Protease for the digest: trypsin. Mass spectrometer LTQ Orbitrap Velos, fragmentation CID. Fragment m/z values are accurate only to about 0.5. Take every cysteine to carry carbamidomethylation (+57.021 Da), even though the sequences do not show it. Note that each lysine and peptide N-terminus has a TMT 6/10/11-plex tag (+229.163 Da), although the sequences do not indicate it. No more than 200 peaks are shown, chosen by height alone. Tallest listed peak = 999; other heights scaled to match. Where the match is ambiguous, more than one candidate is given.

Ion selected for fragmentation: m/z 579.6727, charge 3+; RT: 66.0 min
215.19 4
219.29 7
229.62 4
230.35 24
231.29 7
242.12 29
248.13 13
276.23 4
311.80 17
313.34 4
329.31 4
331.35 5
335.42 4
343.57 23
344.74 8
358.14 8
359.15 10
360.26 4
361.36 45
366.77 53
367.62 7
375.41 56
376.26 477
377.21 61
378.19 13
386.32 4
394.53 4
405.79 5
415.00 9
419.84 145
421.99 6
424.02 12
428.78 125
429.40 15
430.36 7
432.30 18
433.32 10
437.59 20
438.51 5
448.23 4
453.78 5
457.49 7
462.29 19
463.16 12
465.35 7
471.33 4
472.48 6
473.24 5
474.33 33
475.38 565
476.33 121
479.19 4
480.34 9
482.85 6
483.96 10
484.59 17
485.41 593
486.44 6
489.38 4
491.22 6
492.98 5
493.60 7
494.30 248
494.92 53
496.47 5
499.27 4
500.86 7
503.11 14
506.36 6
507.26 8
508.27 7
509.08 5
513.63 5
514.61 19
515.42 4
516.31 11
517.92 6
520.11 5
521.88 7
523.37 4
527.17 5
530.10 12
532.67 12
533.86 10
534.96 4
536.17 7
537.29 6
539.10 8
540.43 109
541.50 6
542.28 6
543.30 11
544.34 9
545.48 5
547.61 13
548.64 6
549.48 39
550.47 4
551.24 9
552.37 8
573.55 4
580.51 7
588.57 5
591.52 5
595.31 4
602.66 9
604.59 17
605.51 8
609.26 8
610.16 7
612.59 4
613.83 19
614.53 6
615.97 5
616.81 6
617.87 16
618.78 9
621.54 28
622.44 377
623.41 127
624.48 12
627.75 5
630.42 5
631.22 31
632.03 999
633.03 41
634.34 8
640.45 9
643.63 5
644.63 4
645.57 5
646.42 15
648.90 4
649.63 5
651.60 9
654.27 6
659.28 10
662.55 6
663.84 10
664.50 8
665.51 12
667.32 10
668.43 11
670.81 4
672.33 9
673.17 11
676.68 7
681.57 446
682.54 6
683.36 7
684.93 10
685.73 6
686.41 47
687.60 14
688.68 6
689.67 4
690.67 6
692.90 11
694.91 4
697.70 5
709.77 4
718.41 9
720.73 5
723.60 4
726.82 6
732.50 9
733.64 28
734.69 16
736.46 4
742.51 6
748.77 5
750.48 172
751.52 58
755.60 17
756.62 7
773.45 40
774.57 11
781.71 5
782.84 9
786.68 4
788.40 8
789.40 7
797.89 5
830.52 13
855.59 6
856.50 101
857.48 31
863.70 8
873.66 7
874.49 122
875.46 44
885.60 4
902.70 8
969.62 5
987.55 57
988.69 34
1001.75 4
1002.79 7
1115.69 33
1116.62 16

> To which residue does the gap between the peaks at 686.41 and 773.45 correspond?
Here the gap is 87.04, a match for serine (S) with its residue mass of 87.03.

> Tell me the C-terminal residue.
Lysine [K].

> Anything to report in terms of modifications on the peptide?
Modifications to report: none.

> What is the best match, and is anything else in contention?
MPDLSTLQFVK (98%)

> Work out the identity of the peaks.
361.36 b1, 376.26 y1, 377.21 y1 isotope, 428.78 b6-18^2, 475.38 y2, 476.33 y2 isotope, 485.41 b7-18^2, 494.30 b7^2, 549.48 b8-18^2, 622.44 y3, 623.41 y3 isotope, 632.03 b9^2, 681.57 b10^2, 686.41 b4, 687.60 b4 isotope, 750.48 y4, 751.52 y4 isotope, 773.45 b5, 774.57 b5 isotope, 856.50 b6-18, 857.48 b6-18 isotope, 874.49 b6, 875.46 b6 isotope, 987.55 b7, 988.69 b7 isotope, 1115.69 b8, 1116.62 b8 isotope

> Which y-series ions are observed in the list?
y1, y2, y3 and y4.

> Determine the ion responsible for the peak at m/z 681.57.
m/z 681.57 is identified as b10^2, representing the first 10 residues (MPDLSTLQFV), charge 2+.

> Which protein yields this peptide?
Thioredoxin domain-containing protein (PECAL_2P12430, A0A8J2SAF4), residues 51 to 61.